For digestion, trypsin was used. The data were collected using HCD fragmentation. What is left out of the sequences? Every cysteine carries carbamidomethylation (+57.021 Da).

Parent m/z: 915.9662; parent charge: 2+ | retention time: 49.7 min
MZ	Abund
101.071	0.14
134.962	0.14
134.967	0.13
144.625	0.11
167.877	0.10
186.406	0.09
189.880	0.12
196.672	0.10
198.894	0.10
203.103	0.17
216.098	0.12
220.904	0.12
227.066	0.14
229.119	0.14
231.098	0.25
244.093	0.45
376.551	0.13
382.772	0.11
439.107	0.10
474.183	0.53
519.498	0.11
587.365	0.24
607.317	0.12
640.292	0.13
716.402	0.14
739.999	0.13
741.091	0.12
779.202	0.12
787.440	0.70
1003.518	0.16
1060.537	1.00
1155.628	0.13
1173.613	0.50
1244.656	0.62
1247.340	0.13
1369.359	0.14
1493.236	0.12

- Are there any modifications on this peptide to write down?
  No.

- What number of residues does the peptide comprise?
  Length: 17 residues.

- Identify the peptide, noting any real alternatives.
  TEQDLALGTDAEGQRVK 99%

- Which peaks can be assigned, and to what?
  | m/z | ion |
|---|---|
| 587.365 | y5 |
| 716.402 | y6 |
| 787.440 | y7 |
| 1003.518 | y9 |
| 1060.537 | y10 |
| 1173.613 | y11 |
| 1244.656 | y12 |
| 231.098 | b2 |
| 474.183 | b4 |
| 1155.628 | y11-18 |
| 640.292 | b6-18 |
| 203.103 | a2 |
| 216.098 | int QD-28 |
| 229.119 | int DL |
| 244.093 | int QD |
| 101.071 | imm. Q |